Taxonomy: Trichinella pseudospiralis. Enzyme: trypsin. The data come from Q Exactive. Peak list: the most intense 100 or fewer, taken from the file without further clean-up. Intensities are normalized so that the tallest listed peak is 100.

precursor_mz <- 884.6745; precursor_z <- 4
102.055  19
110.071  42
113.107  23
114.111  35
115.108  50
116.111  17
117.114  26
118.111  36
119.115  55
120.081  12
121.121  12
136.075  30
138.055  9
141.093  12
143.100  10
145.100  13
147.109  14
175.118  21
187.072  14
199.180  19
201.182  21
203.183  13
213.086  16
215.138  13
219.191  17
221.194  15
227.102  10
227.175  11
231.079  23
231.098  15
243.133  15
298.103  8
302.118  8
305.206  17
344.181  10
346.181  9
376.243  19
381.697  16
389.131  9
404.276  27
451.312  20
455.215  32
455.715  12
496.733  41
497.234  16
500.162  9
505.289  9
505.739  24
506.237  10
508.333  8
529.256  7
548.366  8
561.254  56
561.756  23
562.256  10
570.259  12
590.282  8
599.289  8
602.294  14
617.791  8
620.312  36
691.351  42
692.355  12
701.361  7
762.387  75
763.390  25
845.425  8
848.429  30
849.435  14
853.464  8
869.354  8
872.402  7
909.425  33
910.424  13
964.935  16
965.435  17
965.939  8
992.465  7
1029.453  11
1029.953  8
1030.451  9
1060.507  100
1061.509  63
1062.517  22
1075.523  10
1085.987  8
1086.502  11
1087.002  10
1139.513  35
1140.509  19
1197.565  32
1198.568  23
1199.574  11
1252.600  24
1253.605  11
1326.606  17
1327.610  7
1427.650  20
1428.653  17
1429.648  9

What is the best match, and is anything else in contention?
(+304.21)-AEDAAM(+15.99)TELLLEGESDITEHPDFVYYTR
Conf.: 99%

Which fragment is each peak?
102.055	imm. E
110.071	imm. H
113.107	reporter ion
114.111	reporter ion
115.108	reporter ion
116.111	reporter ion
117.114	reporter ion
118.111	reporter ion
119.115	reporter ion
121.121	reporter ion
136.075	imm. Y
175.118	y1
187.072	internal-DA
199.180	internal-LL-CO
213.086	internal-PD
215.138	internal-IT
227.175	internal-LL
231.098	internal-TE
243.133	internal-EL
344.181	internal-TEL
376.243	b1
389.131	internal-GESD
505.289	b2
590.282	y9-H2O++
599.289	y9++
602.294	y4
620.312	b3
691.351	b4
692.355	b4 M+1
701.361	y5
762.387	b5
763.390	b5 M+1
845.425	b6-CH4SO
848.429	y6
849.435	y6 M+1
909.425	b6
910.424	b6 M+1
964.935	y16++
965.435	y16++ M+1
965.939	y16++ M+2
992.465	b7-H2O
1029.453	y17++
1029.953	y17++ M+1
1030.451	y17++ M+2
1060.507	y8
1061.509	y8 M+1
1062.517	y8 M+2
1075.523	b8-CH4SO
1085.987	y18++
1139.513	b8
1140.509	b8 M+1
1197.565	y9
1198.568	y9 M+1
1199.574	y9 M+2
1252.600	b9
1253.605	b9 M+1
1326.606	y10
1327.610	y10 M+1
1427.650	y11
1428.653	y11 M+1
1429.648	y11 M+2

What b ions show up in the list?
b1, b2, b3, b4, b5, b6, b8 and b9.

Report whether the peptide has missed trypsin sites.
None present.

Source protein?
Uncharacterized protein (T4A_4400, A0A0V1ENT4), residues 76 to 103; it is shared, with other genes numbering 5.